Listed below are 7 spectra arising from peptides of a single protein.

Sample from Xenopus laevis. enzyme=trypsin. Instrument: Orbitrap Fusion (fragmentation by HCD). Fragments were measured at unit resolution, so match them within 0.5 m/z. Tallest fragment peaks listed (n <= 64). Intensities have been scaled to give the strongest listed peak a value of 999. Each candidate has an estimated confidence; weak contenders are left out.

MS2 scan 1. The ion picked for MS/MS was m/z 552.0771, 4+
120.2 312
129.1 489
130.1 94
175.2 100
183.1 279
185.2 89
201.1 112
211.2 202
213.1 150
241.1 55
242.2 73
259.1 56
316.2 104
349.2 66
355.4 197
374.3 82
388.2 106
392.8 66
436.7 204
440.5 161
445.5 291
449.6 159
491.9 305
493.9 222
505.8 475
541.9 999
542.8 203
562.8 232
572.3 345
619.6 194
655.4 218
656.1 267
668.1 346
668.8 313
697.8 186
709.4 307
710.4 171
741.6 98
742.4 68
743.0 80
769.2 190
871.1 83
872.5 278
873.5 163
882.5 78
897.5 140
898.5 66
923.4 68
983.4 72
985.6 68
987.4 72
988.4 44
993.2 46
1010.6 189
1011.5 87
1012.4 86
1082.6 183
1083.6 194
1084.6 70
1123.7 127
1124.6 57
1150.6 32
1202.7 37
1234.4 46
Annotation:
y1: 175.2
b2: 242.2
y6(2+) or b3: 355.4
b11(3+): 445.5
b7(2+): 449.6
b8(2+): 505.8
y9(2+): 541.9
b9(2+): 562.8
y5: 572.3
y6: 709.4
y6+i: 710.4
y7: 872.5
y7+i: 873.5
b7: 897.5
b7+i: 898.5
y8: 985.6
b8: 1010.6
b8+i: 1011.5
y9: 1082.6
b9: 1123.7
b9+i: 1124.6
b10-18: 1202.7
Proposed peptide: LKLREEQLLPIYHQVAVR
Confidence: 0.99

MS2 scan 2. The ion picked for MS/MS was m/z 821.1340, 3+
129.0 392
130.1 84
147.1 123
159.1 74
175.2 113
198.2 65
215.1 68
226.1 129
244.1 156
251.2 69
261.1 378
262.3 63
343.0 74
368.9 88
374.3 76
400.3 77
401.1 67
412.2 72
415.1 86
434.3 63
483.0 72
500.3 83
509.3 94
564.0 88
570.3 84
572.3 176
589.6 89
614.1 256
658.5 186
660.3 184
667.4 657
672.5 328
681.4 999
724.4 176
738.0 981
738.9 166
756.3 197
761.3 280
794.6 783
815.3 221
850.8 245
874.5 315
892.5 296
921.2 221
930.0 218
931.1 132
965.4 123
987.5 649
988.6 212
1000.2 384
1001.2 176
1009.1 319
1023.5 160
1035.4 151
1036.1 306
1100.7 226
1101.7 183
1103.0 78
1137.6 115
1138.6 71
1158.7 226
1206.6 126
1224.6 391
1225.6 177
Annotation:
y1-18: 129.0
y1: 147.1
y2-17: 244.1
y2: 261.1
y3: 374.3
y7: 660.3
b6: 667.4
b12-18(2+): 672.5
b12(2+): 681.4
b13(2+): 738.0
y8: 761.3
b14(2+): 794.6
p-18(3+): 815.3
b15(2+): 850.8
y9: 874.5
b16-18(2+): 892.5
b17-18(2+): 921.2
b17(2+): 930.0
b18(2+): 965.4
y10: 987.5
y10+i: 988.6
b19-18(2+): 1000.2
b19(2+): 1009.1
b9: 1023.5
y11: 1100.7
y11+i: 1101.7
b10: 1137.6
b10+i: 1138.6
b11-18: 1206.6
b11: 1224.6
b11+i: 1225.6
Proposed peptide: LGQRVIQVENSHIILTGASALNK
Confidence: 0.99

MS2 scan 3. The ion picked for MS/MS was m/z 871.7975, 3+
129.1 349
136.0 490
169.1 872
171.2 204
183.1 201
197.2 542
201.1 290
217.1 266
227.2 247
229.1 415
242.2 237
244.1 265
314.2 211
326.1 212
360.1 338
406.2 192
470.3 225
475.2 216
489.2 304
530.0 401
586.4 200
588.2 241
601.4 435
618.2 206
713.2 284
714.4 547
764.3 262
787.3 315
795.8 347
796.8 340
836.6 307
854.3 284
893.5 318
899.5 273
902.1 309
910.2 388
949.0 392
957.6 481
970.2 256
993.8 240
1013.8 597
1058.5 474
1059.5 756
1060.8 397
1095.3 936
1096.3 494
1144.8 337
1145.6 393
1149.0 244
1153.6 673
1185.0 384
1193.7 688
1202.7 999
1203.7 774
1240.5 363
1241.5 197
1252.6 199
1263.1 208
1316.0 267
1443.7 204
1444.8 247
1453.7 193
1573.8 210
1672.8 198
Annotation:
y1-18: 129.1
immonium Y: 136.0
a2: 201.1
y3(2+): 217.1
b2: 229.1
b3: 326.1
y4: 489.2
y9(2+): 530.0
b5: 588.2
y5: 618.2
y14(2+): 787.3
y21(3+): 795.8
y15(2+): 836.6
y18(2+): 1013.8
y9: 1058.5
y19(2+): 1095.3
y20(2+): 1144.8
y10: 1145.6
y11: 1202.7
y11+i: 1203.7
y13: 1443.7
Proposed peptide: IDPVYIQIVEQLGSPELTEGERK
Confidence: 0.99

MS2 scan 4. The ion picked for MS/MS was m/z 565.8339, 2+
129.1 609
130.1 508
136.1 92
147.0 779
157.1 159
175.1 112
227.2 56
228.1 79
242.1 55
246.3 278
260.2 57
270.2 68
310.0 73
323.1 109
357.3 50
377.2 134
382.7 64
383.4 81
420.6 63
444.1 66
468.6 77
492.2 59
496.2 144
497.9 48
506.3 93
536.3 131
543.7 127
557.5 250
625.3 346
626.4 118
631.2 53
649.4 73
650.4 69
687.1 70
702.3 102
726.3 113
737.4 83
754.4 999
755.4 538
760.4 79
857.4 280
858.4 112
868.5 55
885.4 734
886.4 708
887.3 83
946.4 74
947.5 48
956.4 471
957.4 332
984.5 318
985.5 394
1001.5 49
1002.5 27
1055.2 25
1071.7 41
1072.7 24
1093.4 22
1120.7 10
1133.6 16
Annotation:
a1: 129.1
y1: 147.0
y2-18: 228.1
a2: 242.1
y2: 246.3
b2: 270.2
y3: 377.2
b3: 383.4
b4: 496.2
y4: 506.3
b5: 625.3
b5+i: 626.4
b6-17: 737.4
b6: 754.4
b6+i: 755.4
a7: 857.4
b7-17: 868.5
b7: 885.4
b8: 984.5
Proposed peptide: RLLLEEMVK
Confidence: 0.99

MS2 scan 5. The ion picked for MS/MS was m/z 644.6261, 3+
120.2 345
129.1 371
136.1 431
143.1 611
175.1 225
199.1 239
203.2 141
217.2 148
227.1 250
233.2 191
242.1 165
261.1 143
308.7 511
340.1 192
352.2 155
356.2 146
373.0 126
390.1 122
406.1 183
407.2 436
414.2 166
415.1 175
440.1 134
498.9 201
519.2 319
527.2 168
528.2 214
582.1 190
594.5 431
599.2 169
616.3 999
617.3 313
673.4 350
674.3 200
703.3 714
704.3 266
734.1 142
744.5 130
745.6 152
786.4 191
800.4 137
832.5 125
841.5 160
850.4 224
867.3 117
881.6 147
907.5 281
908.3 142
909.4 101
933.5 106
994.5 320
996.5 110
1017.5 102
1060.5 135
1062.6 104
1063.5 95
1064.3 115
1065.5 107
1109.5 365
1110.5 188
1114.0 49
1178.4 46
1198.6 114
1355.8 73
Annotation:
immonium F: 120.2
y1: 175.1
y5(2+): 308.7
y6(2+): 352.2
y3: 406.1
b4-18: 414.2
b4-17: 415.1
y4: 519.2
b5-18: 527.2
b5-17: 528.2
y5-17: 599.2
y5: 616.3
y5+i: 617.3
y6: 703.3
y6+i: 704.3
y7: 850.4
y8: 907.5
y8+i: 908.3
y9: 994.5
y10: 1109.5
y10+i: 1110.5
Proposed peptide: QSSELFMDSGFSPLCQR
Confidence: 0.99

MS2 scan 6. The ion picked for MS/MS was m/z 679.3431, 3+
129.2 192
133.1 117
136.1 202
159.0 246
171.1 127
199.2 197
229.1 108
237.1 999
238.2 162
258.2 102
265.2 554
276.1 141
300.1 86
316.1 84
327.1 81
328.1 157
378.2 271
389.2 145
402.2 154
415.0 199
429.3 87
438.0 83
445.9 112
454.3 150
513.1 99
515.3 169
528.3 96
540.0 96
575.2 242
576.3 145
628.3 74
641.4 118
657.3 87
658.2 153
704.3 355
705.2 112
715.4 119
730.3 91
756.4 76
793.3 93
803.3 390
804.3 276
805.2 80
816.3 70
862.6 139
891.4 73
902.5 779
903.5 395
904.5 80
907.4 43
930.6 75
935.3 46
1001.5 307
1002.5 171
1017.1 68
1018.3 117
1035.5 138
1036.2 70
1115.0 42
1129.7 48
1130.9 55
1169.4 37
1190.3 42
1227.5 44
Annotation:
y1-18: 129.2
immonium Y: 136.1
immonium W: 159.0
a2: 237.1
y2-18: 258.2
b2: 265.2
y2: 276.1
b3: 378.2
y3: 389.2
y6(2+): 402.2
y4: 575.2
y5: 704.3
y5+i: 705.2
b6: 793.3
y6: 803.3
y7: 902.5
y7+i: 903.5
b7: 907.4
y8: 1001.5
y8+i: 1002.5
b8: 1035.5
y9: 1129.7
Proposed peptide: TYLWDNNQVVVEWLEK
Confidence: 0.99

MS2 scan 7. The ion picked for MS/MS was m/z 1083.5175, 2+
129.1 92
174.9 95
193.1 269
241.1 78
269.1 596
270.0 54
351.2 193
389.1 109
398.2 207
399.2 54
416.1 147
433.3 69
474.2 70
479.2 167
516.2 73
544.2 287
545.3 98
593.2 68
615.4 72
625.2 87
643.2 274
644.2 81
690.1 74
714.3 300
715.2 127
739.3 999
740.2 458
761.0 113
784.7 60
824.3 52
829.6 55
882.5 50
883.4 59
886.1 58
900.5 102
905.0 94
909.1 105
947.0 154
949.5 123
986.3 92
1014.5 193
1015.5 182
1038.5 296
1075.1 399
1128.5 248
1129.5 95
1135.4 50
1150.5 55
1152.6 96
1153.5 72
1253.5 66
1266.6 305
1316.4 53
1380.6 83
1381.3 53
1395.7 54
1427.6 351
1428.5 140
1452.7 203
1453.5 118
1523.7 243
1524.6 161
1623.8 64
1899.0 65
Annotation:
y1-18: 129.1
a2: 241.1
b2: 269.1
y3: 351.2
b3-18: 398.2
b3-18+i: 399.2
b3: 416.1
y4: 479.2
a4: 516.2
b4: 544.2
b4+i: 545.3
a5: 615.4
b5-18: 625.2
b5: 643.2
b5+i: 644.2
b6: 714.3
b6+i: 715.2
y6: 739.3
y6+i: 740.2
b7-18: 882.5
b7-17: 883.4
b7: 900.5
y16(2+): 949.5
a8: 986.3
b8: 1014.5
y9: 1038.5
b9: 1128.5
b9+i: 1129.5
y10-17: 1135.4
y10: 1152.6
y10+i: 1153.5
y11: 1266.6
b12: 1427.6
b12+i: 1428.5
y12: 1452.7
y12+i: 1453.5
y13: 1523.7
Proposed peptide: HMFQVAWNNPSDPYKGFK
Confidence: 0.99

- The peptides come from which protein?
  acetyl-CoA carboxylase (LOC108715603, A0A1L8HZX3).